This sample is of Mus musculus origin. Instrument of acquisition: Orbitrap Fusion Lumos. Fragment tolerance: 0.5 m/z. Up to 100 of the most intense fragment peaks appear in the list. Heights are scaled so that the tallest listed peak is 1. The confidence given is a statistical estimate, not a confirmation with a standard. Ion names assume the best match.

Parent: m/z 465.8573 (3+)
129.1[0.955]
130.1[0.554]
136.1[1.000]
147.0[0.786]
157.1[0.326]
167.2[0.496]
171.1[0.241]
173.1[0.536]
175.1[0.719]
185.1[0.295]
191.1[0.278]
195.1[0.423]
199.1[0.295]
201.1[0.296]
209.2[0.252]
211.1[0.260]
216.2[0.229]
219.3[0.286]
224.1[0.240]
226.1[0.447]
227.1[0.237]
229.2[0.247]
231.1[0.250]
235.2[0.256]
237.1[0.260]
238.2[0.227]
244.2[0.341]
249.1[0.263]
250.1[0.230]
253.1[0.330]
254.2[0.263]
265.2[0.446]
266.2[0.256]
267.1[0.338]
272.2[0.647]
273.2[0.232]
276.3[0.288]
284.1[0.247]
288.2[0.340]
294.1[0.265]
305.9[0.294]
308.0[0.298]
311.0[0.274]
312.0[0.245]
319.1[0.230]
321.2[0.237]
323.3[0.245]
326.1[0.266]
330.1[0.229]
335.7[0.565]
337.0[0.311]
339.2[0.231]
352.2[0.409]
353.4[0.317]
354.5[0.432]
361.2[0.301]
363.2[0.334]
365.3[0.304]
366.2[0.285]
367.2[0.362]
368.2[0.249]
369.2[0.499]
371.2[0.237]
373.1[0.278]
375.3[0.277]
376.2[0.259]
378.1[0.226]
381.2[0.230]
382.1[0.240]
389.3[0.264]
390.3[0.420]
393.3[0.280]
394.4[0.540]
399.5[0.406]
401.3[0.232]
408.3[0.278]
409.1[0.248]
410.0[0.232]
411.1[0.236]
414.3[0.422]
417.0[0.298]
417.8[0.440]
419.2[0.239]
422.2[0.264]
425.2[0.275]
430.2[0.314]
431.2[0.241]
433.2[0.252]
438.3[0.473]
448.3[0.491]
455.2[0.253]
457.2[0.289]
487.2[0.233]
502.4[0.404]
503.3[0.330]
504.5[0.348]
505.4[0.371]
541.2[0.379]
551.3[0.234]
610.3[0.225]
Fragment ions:
175.1,y1
272.2,y2
369.2,y3
430.2,b3
414.3,b6^2
365.3,b6-H3PO4^2
265.2,a2
136.1,immonium Y
Possible sequences:
* YEHDS(ph)DLSPPR (confidence 65%)
* YEHDSDLS(ph)PPR (confidence 35%)
Protein: BUD13 homolog (Bud13, Q8R149); Protein positions: 337-347; Species: Mus musculus; Neutral mass: 1394.550 Da